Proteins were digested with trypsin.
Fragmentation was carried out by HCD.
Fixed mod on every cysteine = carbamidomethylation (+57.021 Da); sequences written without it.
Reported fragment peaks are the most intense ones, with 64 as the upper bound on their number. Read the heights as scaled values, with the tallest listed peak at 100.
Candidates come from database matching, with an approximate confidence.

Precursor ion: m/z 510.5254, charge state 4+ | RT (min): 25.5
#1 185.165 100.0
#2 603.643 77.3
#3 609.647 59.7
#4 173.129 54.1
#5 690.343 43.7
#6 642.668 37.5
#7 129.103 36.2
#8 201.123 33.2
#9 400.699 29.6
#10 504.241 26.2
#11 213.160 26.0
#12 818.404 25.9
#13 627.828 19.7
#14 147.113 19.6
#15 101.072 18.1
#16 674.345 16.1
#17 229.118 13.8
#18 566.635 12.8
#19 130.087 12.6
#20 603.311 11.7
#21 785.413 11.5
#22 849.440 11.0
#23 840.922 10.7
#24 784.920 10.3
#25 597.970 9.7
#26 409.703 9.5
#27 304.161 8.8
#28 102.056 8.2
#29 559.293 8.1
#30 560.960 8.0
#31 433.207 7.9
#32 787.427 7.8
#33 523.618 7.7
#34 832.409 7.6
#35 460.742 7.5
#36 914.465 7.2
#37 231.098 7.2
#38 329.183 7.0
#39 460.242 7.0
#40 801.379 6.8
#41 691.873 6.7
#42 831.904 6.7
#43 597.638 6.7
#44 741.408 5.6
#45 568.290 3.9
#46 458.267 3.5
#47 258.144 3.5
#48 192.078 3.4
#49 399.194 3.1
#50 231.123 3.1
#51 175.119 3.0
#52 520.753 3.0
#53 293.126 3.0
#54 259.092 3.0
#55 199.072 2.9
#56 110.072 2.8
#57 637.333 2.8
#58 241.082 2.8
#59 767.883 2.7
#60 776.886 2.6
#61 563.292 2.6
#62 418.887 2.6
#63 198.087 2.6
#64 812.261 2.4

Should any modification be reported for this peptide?
Nope.

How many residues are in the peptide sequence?
The peptide is 18 residues long.

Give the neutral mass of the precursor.
2038.072 Da [(m/z − 1.00728) × 4].

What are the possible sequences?
- LVEESVKHSDKLNGNLEK, confident, 99%

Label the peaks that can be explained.
m/z 185.165: a(2)
m/z 609.647: y(16)^3+
m/z 642.668: y(17)^3+
m/z 129.103: y(1)-H2O
m/z 201.123: internal VE-CO
m/z 213.160: b(2)
m/z 627.828: y(11)^2+
m/z 147.113: y(1)
m/z 674.345: y(6)
m/z 229.118: internal VE
m/z 566.635: y(15)^3+
m/z 130.087: y(1)-NH3
m/z 849.440: y(15)^2+
m/z 840.922: y(15)-NH3^2+
m/z 784.920: y(14)^2+
m/z 102.056: imm E
m/z 559.293: y(10)^2+
m/z 787.427: y(7)
m/z 523.618: y(14)^3+
m/z 231.098: internal EE-CO
m/z 691.873: y(12)^2+
m/z 741.408: y(13)^2+
m/z 458.267: y(8)^2+
m/z 258.144: y(2)-H2O
m/z 259.092: internal EE
m/z 110.072: imm H
m/z 241.082: internal EE-H2O
m/z 418.887: y(11)^3+

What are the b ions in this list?
b2.

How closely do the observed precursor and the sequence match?
That is an error of +1.5 ppm, since the calculated m/z is 510.5246.